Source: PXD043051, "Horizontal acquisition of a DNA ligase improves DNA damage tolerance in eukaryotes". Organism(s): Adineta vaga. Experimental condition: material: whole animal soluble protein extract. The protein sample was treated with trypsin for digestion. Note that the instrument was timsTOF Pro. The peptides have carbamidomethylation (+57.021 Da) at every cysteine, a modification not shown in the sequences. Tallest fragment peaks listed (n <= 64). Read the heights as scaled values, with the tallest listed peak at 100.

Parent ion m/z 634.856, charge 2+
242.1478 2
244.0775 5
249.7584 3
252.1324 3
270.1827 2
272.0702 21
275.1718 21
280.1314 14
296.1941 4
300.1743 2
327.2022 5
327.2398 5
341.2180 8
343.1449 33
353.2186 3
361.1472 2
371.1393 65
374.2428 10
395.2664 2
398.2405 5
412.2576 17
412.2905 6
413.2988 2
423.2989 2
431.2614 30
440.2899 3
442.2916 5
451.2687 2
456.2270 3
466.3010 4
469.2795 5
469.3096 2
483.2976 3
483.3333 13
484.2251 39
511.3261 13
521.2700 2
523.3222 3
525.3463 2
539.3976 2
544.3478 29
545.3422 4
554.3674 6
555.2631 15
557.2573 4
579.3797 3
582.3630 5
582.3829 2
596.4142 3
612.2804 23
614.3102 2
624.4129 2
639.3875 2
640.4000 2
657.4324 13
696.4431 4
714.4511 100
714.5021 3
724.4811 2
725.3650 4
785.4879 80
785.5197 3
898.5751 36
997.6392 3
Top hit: [Glu->pyro-Glu]-ECVLAGLLGVAGK
Estimated probability: 0.90
Modified residues: cyclisation to pyroglutamate on the N-terminus
Molecular formula: C56H97N15O16S
Calculated mass: 1267.6958 Da
Bond coverage: 9 of 12
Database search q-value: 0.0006
Precursor neutral mass: 1267.697 Da
Interpreted peaks:
y8 714.4511
y9 785.4879
b3 371.1393
b4 484.2251
y10 898.5751
a3 343.1449
y5 431.2614
y6 544.3478
b6 612.2804
y3 275.1718
b2 272.0702
b5 555.2631
y7 657.4324
y4 374.2428
internal VLAG 341.2180
a2 244.0775
b7 725.3650
a4 456.2270
y11 997.6392
y7-NH3 640.4000
internal LGV 270.1827